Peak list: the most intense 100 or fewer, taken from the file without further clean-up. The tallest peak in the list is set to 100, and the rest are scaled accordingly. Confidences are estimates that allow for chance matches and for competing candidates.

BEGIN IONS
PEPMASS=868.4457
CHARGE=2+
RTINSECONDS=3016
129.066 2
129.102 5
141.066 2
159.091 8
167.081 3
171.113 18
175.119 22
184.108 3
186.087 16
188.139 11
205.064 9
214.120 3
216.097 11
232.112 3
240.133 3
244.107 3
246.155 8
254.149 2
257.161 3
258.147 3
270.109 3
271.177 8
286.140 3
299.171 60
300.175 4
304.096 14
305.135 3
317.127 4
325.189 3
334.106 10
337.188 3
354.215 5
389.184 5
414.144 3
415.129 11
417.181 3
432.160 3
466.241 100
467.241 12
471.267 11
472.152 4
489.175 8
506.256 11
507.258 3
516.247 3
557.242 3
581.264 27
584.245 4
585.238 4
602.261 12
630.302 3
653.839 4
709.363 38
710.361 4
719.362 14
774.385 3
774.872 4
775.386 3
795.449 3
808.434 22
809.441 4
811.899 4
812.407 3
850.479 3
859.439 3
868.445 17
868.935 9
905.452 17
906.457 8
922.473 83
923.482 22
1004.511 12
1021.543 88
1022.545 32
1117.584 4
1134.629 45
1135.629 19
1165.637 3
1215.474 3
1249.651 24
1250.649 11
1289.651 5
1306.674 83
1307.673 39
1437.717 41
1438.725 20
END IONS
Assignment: LGQMGDIVNVKDGYAR
Confidence in the match: 99%
Alternative assignments: none
Modifications: none | Chemical formula: C74H122N22O24S | Calculated monoisotopic mass: 1734.8723 Da | Precursor mass error: +2.6 ppm | Share of listed intensity explained: 84% | Bonds covered: 14 of 15 | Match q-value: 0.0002 | Precursor neutral mass: 1734.877 Da | Order taken from the database: G13-Y14
Peak labels: 171.11 (b2), 175.12 (y1), 186.09 (int(GQ)), 214.12 (int(VN)), 246.16 (y2), 271.18 (a3), 286.14 (int(GDI)), 299.17 (b3), 300.18 (b3 iso1), 304.10 (int(MGD)), 317.13 (int(GQM)), 417.18 (int(MGDI)), 466.24 (y4), 467.24 (y4 iso1), 581.26 (y5), 584.25 (b6-18), 585.24 (b6-17), 602.26 (b6), 653.84 (y12^2+), 709.36 (y6), 710.36 (y6 iso1), 719.36 (y13^2+), 774.39 (y14-18^2+), 774.87 (y14-17^2+), 808.43 (y7), 809.44 (y7 iso1), 811.90 (y15^2+), 812.41 (y15^2+ iso1), 859.44 (precursor-18^2+), 868.45 (precursor^2+), 905.45 (y8-17), 906.46 (y8-17 iso1), 922.47 (y8), 923.48 (y8 iso1), 1004.51 (y9-17), 1021.54 (y9), 1022.55 (y9 iso1), 1134.63 (y10), 1135.63 (y10 iso1), 1249.65 (y11), 1250.65 (y11 iso1), 1289.65 (y12-17), 1306.67 (y12), 1307.67 (y12 iso1), 1437.72 (y13), 1438.73 (y13 iso1)

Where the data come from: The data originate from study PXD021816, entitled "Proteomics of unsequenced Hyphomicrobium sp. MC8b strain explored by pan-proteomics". The sample comes from Hyphomicrobium sp. MC8b. The sample: strain: MC8b; material: cells; medium: mineral minimal medium; time: exponential phase; genome: PRJEB40967. The digestion used trypsin. Instrument | Q Exactive HF.